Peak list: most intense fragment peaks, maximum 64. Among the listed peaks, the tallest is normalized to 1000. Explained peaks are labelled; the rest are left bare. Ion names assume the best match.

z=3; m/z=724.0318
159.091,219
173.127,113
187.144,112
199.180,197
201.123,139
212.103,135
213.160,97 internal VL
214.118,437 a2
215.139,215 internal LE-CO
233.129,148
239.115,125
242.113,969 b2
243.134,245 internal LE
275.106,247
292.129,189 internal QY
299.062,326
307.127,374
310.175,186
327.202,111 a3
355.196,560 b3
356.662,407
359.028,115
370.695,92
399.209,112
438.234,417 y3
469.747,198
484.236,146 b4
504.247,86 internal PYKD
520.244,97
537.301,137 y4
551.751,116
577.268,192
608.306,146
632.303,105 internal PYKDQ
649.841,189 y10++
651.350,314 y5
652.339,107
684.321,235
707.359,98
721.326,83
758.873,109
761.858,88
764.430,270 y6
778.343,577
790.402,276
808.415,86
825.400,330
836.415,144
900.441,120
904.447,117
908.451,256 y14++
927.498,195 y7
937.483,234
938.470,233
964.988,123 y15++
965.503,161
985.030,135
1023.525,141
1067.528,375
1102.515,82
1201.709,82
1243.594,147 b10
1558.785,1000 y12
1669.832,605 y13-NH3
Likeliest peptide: [+27.9949]-NVLEQPYKDQYLNVYQK, probability 85%
Modifications: formylation on the N-terminus
Chemical formula: C99H148N24O31
Mass error: -0.3 ppm
Matched intensity: 47%
Bond coverage: 10 of 16
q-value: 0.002
Precursor neutral mass: 2169.074 Da

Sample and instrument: The sample was taken from Flavobacterium johnsoniae. Sample conditions: strain: CJ1827 (streptomycin-resistant derivative of ATCC 17061); material: cell lysate; medium: Casitone Yeast Extract (CYE); extract: anti-GFP co-immunoprecipitation after DSSO cross-linking. Proteins were digested with trypsin. MS instrument: Q Exactive Plus. The software merged each recognised isotope cluster into one peak at charge 1.